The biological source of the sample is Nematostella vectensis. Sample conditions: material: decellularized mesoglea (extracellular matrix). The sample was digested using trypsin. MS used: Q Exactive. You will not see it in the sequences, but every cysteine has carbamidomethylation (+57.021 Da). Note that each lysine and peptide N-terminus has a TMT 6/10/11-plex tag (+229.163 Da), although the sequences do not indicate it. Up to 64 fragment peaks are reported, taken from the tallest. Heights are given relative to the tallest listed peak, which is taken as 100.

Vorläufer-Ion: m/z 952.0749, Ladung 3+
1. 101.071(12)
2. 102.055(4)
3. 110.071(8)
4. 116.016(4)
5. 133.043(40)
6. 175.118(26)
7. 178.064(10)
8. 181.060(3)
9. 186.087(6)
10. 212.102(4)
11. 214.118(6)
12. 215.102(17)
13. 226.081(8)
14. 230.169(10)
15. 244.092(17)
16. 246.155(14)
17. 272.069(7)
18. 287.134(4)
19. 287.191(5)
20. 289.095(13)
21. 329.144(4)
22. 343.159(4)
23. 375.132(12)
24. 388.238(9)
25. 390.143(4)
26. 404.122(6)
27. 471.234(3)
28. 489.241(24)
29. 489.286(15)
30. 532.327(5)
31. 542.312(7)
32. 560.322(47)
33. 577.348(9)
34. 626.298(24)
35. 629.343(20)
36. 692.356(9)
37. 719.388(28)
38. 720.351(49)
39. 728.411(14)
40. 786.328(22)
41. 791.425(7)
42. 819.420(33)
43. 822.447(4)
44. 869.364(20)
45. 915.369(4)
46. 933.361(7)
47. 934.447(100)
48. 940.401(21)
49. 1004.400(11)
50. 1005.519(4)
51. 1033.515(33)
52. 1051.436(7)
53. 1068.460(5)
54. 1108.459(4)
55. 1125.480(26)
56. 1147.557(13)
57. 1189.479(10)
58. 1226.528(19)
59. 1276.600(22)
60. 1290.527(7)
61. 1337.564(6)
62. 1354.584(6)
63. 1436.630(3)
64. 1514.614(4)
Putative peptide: GTTACVDVNECQTGQAM(+15.99)CHENAR
How sure: 99%
Mods: oxidation on M17
Monoisotopic mass: 2853.2101 Da
Backbone bonds with an ion: 20 of 22
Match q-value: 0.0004
From protein: EGF-like domain-containing protein (NEMVEDRAFT_v1g22881, A7SBY9)
Protein positions: 206-228
Organism: Nematostella vectensis
Neutral mass: 2853.203 Da
Residues whose order the peaks leave open: G14-Q15, E20-N21
Matched peaks: b7 934.447 | b5 720.351 | b4 560.322 | imm C(cam) 133.043 | b6 819.420 | b8 1033.515 | y1 175.118 | y10-CH4SO 1125.480 | y4 489.241 | y5 626.298 | y6 786.328 | b10 1276.600 | y8-CH4SO 940.401 | y7-CH4SO 869.364 | y11-CH4SO 1226.528 | int. NE 244.092 | int. VD 215.102 | b3 489.286 | y2 246.155 | int. CQ 289.095 | b9 1147.557 | imm Q 101.071 | int. CVD 375.132 | y8 1004.400 | y10 1189.479 | whole tag 230.169 | a5 692.356 | b2 388.238 | int. NE-H2O 226.081 | imm H 110.071 | b4-H2O 542.312 | y11 1290.527 | y7 933.361 | a6 791.425 | int. GQ 186.087 | int. VN 214.118 | y12-CH4SO 1354.584 | int. NEC 404.122 | y9-CH4SO 1068.460 | a4 532.327 | b1 287.191 | imm E 102.055 | int. QTG 287.134 | int. CQT 390.143 | a8 1005.519 | int. DVN 329.144 | y13-CH4SO 1514.614 | int. VNE 343.159 | b11 1436.630 | y4-H2O 471.234